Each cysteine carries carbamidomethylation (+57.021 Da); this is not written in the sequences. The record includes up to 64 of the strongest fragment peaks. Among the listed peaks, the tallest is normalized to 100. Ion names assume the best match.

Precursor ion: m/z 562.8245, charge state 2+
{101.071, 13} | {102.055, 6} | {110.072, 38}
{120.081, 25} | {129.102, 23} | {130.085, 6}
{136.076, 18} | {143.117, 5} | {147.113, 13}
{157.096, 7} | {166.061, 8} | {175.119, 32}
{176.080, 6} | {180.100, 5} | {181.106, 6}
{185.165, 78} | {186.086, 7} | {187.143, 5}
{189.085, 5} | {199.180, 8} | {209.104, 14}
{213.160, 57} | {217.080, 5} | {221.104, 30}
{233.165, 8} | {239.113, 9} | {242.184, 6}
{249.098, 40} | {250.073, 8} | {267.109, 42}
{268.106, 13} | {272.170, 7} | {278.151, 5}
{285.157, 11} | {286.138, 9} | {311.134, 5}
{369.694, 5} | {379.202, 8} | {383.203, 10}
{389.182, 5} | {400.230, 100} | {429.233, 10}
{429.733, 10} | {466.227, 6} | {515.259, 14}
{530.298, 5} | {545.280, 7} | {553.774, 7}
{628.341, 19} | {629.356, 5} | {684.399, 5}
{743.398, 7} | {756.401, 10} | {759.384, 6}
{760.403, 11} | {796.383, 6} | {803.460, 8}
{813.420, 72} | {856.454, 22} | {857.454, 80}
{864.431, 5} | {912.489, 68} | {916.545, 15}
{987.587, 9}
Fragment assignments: 175.12 y1 +R, 400.23 y3 +PQ, 515.26 y4 +D, 628.34 y5 +L, 756.40 y6 +Q, 813.42 y7 +G, 912.49 y8 +V, 213.16 b2 +LV, 383.20 y3-17, 369.69 y6-18^2, 185.17 a2, 129.10 internal-VG-28, 157.10 internal-VG, 186.09 internal-GQ, 285.16 internal-VGQ, 101.07 imm Q
Assignment: LVVGQLDPQR
Assignment confidence: confident
Mods: none
Molecular formula: C49H85N15O15
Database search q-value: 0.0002
Species: Mus musculus
Observed mass: 1123.634 Da
Stretches of unproven order: L1-V2, P8-Q9

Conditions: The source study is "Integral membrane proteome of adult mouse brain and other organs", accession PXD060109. Source species: Mus musculus. Experimental condition: genotype: wild type; material: intestine; extract: integral membrane fraction (carbonate-extracted); time: adult. The digestion used trypsin.